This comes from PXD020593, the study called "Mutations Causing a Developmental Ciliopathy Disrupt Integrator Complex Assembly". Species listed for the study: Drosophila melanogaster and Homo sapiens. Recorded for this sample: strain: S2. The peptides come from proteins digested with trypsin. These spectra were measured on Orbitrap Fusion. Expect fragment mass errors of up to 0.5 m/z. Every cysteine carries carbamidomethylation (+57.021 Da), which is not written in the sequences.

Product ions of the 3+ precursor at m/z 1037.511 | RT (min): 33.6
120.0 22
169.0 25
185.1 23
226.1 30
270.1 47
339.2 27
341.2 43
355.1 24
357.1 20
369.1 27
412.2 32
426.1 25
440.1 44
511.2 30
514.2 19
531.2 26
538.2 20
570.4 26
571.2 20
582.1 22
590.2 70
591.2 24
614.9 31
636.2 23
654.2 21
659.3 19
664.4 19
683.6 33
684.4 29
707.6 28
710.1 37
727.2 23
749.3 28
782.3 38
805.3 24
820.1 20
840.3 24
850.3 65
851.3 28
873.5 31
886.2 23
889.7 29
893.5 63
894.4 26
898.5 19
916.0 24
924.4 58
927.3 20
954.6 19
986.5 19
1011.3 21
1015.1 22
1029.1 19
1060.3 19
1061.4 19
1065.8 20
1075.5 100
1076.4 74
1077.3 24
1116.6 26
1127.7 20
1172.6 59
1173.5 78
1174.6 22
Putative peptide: APGDVAAFEEELHMLSPIQPQPVSYTQR
Confidence: confident, 99%
Calculated monoisotopic mass: 3109.5179 Da
Explained intensity: 34%
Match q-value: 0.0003
Source protein: Shattered (shtd, Q9VXV3)
Location: 602-629
Observed mass: 3109.511 Da
Residues whose order the peaks leave open: A1-P2, F8-E11, L12-M14, L15-I18, P20-Q21, P22-V23, S24-R28
Ions assigned: 654.2 is y5 | 850.3 is y7 | 1075.5 is y9 | 924.4 is y24^3 | 169.0 is b2 | 226.1 is b3 | 341.2 is b4 | 440.1 is b5 | 511.2 is b6 | 582.1 is b7 | 1116.6 is b11 | 749.3 is b14^2 | 954.6 is b18^2 | 636.2 is y5-18 | 840.3 is b9-18 or b16-18^2 | 120.0 is F immonium | 851.3 is y7 M+1 | 1076.4 is y9 M+1